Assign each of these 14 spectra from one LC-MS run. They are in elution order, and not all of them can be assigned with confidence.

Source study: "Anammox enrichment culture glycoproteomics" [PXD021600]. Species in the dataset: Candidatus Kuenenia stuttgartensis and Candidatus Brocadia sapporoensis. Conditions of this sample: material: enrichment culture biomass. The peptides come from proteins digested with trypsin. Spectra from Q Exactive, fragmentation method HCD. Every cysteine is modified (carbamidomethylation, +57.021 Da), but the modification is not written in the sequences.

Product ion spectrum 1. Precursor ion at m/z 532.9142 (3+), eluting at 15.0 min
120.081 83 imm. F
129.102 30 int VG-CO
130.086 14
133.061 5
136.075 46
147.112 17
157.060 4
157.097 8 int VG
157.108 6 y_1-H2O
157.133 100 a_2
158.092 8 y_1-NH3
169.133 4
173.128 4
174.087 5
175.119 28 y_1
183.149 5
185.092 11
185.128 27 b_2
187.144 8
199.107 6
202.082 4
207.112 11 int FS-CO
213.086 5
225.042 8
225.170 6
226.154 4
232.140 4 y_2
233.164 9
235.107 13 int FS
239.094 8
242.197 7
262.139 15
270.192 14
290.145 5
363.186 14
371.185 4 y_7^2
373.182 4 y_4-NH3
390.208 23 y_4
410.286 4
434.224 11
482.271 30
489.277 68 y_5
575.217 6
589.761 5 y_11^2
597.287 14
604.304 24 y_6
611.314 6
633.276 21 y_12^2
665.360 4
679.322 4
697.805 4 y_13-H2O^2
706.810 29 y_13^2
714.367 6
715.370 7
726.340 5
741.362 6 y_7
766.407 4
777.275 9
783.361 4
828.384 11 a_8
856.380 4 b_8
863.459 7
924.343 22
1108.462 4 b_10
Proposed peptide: ALFSDAQTHDVGTGR + a sodium ion in place of a proton (+21.982 Da) (site open) (confidence 90%)

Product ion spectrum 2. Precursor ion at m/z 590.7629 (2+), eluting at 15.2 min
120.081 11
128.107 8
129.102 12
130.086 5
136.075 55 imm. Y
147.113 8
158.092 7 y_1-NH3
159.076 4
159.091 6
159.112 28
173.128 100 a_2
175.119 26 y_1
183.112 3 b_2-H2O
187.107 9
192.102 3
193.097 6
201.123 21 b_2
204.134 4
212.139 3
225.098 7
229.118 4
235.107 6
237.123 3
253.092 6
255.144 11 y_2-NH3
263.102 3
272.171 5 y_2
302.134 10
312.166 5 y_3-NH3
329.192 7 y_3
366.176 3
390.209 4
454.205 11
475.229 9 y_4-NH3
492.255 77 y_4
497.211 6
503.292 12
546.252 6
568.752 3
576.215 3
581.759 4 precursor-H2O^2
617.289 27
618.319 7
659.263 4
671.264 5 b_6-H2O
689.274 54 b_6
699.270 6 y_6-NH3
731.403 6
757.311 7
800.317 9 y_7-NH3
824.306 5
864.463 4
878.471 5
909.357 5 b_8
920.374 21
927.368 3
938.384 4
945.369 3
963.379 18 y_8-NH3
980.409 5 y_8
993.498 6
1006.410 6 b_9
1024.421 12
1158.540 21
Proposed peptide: SIYTSDYGPR and a sodium ion in place of a proton (+21.982 Da), position not fixed by the fragments (confidence 90%)

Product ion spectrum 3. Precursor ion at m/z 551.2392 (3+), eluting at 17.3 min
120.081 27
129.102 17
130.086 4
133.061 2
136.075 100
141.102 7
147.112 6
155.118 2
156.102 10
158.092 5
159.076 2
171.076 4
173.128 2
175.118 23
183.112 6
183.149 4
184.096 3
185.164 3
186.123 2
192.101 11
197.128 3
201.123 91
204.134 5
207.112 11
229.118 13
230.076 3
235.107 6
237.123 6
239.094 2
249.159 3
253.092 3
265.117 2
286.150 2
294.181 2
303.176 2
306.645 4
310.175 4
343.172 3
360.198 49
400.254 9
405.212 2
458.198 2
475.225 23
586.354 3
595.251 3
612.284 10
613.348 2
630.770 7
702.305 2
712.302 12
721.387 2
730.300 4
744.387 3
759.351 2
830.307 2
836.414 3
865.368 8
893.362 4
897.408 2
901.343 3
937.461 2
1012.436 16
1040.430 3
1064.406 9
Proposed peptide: not identified

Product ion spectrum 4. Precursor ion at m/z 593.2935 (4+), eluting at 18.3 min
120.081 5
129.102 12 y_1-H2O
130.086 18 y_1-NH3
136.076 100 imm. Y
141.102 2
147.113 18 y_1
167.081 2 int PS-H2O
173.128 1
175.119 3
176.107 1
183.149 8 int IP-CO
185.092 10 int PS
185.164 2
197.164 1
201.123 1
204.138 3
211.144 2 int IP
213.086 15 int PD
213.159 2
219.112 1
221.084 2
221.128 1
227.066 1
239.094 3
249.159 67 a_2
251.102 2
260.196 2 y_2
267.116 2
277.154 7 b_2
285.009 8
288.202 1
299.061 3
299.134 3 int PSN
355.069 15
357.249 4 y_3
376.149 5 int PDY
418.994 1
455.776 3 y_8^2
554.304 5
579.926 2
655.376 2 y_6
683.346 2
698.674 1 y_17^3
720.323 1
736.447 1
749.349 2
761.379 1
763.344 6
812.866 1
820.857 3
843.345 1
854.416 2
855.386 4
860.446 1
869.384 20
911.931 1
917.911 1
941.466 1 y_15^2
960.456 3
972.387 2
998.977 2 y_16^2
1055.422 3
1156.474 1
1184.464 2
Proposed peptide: YIPDYMYNRDEVRPSNPIK (confidence 90%)

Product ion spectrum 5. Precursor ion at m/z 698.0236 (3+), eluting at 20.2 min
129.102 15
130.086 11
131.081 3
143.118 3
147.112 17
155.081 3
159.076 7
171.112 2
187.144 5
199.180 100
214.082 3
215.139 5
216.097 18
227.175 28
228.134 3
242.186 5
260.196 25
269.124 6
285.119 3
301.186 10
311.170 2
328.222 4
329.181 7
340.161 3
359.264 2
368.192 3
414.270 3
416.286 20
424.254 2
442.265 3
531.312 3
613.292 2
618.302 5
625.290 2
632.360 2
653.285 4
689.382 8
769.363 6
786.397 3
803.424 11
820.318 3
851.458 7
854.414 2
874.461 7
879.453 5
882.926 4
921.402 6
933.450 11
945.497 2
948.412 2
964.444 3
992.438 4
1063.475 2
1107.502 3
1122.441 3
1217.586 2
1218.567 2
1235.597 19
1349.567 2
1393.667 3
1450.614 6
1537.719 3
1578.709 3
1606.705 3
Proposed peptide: no confident match

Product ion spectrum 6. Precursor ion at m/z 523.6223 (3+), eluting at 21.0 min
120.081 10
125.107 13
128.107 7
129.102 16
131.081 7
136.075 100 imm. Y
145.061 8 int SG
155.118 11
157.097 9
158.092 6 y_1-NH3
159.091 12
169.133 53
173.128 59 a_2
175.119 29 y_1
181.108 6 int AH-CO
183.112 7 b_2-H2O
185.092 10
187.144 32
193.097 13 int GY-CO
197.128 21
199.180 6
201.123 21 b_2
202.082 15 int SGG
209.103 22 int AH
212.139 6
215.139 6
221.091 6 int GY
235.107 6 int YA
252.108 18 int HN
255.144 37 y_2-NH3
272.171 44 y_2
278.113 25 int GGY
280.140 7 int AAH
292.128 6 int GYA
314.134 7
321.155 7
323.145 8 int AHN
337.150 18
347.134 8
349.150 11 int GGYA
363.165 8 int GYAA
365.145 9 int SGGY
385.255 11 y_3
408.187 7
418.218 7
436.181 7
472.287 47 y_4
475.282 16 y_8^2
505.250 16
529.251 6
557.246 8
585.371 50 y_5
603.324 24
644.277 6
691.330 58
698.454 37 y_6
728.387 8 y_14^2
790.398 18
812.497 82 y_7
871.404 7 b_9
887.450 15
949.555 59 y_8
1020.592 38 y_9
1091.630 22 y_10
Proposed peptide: LSGGYAAHNLLSLPR (confidence 99%)

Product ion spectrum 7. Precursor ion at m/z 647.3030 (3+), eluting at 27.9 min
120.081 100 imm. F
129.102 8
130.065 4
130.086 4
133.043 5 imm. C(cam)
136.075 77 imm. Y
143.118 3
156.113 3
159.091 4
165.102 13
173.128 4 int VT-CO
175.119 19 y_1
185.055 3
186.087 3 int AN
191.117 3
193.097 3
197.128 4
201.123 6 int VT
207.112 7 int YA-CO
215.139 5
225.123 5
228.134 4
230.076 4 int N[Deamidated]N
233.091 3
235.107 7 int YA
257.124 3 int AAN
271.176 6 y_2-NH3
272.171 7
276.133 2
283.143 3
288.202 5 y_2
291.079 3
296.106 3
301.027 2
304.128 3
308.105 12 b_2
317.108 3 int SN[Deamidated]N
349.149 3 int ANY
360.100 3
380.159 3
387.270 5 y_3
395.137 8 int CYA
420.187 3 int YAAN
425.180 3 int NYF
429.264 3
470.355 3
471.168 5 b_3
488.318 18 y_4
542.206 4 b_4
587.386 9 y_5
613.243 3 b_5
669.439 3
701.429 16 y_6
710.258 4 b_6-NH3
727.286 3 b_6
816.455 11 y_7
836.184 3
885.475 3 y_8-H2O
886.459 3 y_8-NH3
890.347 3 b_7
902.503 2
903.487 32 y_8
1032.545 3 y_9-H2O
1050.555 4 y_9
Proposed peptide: FCYAANYFSN[Deamidated]NVTVIR (confidence 98%)

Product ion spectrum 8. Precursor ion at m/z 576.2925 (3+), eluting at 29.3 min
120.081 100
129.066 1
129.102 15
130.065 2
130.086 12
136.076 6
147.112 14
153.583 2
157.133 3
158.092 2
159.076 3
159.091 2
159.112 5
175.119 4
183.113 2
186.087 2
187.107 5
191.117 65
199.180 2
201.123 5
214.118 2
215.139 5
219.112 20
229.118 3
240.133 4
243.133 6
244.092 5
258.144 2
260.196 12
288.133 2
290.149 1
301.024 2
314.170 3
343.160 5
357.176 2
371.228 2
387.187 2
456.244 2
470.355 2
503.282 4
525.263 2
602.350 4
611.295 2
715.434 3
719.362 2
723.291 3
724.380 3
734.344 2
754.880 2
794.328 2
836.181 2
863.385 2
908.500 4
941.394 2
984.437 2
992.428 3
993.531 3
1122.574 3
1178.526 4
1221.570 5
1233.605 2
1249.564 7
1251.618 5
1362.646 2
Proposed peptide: unidentified

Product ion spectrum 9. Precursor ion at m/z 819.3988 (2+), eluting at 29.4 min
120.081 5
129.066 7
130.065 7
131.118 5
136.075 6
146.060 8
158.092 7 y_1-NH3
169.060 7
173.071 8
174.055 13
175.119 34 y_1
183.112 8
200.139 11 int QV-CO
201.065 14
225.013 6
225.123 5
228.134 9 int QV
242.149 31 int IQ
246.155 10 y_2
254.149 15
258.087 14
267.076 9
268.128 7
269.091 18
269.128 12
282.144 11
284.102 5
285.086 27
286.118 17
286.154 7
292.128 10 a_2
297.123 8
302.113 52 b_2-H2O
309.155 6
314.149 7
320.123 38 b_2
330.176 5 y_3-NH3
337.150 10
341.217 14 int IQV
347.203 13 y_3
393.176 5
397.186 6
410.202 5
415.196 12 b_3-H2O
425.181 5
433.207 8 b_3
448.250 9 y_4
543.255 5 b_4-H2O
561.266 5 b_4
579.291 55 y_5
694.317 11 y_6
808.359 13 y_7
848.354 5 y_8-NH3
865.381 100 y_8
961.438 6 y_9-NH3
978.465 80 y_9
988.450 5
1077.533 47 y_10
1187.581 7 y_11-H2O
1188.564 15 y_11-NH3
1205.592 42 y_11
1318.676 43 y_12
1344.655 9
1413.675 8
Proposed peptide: TW[Dioxidation]IQVIGNDMTTAR (confidence 90%)

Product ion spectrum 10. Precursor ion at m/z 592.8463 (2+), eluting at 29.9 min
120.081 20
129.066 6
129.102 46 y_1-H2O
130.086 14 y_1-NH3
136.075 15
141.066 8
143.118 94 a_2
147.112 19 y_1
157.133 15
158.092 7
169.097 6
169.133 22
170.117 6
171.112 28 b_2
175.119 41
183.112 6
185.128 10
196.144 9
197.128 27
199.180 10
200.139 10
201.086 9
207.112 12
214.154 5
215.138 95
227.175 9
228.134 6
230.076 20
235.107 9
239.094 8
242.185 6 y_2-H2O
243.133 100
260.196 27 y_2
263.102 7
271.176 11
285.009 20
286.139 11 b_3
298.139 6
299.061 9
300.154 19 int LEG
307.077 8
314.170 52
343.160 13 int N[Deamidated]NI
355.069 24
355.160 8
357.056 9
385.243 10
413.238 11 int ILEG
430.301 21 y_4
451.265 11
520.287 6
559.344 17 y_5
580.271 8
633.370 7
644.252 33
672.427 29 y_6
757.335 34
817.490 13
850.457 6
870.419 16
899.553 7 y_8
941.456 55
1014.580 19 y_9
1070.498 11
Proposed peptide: AVN[Deamidated]NILEGILK (confidence 99%)

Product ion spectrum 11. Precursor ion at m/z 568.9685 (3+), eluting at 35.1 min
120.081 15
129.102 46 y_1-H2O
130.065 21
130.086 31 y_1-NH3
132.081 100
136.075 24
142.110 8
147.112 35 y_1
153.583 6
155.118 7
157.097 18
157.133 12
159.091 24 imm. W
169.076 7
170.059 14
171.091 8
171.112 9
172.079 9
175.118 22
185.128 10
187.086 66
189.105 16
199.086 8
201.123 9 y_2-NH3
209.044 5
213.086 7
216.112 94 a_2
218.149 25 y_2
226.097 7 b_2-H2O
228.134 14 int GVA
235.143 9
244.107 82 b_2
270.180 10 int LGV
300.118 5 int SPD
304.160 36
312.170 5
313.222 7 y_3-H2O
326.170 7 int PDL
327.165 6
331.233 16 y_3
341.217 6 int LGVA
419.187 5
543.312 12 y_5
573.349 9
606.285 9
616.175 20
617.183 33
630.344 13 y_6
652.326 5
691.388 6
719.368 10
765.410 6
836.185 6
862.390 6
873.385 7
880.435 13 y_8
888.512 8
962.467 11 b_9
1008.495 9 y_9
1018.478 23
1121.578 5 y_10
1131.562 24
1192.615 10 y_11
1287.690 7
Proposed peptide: GWLGVAIQDISPDLAK with a sodium ion in place of a proton (+21.982 Da) (unlocalised) (confidence 90%)

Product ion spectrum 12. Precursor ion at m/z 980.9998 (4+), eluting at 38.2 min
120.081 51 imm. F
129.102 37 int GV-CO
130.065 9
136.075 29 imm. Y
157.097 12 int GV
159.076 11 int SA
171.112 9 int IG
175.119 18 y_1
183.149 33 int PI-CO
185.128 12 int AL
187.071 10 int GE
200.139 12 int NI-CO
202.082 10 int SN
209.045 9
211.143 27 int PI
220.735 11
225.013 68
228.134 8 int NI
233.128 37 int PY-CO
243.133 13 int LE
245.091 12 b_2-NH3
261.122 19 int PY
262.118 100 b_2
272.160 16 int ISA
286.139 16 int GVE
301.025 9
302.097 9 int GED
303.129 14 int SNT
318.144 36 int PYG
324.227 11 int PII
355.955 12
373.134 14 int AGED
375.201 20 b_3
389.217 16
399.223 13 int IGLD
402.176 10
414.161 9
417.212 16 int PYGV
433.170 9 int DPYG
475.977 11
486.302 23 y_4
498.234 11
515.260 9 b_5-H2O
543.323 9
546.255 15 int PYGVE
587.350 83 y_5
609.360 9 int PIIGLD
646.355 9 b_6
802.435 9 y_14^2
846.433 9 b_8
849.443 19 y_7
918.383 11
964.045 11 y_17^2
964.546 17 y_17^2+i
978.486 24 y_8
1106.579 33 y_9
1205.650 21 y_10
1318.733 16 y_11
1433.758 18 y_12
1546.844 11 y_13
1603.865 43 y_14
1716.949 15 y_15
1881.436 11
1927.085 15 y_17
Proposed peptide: FNISALEAGEDPYGVESNTPIIGLDLVKEFDTPTLR (confidence 90%)

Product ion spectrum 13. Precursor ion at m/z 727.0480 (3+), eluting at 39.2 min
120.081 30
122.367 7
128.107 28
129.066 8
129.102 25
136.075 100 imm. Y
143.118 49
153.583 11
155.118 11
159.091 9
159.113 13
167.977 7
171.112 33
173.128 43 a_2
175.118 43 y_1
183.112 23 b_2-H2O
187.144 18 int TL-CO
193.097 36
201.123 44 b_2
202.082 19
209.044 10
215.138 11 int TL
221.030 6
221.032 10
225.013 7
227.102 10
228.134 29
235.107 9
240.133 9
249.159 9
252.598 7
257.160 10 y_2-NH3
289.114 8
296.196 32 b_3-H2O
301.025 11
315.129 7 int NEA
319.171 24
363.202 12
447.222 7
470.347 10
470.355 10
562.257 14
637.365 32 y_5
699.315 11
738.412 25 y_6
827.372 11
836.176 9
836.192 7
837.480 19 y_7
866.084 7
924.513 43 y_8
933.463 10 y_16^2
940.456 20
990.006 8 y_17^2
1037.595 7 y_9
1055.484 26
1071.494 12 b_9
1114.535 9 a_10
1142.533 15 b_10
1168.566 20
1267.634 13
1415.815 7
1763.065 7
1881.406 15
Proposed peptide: VTLYDLTNEAISVTYTVVR, carrying a sodium ion in place of a proton (+21.982 Da) at an undetermined site (confidence 90%)

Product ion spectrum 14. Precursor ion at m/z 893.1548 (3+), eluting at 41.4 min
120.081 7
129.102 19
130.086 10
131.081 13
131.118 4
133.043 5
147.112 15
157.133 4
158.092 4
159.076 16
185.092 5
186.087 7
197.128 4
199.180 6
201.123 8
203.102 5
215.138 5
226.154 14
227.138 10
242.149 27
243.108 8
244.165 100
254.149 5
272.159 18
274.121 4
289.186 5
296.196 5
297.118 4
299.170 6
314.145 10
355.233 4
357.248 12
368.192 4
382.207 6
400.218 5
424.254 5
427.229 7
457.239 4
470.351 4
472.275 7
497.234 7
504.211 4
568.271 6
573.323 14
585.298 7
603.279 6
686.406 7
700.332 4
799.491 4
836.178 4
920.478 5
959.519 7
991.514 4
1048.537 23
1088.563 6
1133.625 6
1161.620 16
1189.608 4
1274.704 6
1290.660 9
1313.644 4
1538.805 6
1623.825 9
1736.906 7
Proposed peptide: no peptide assigned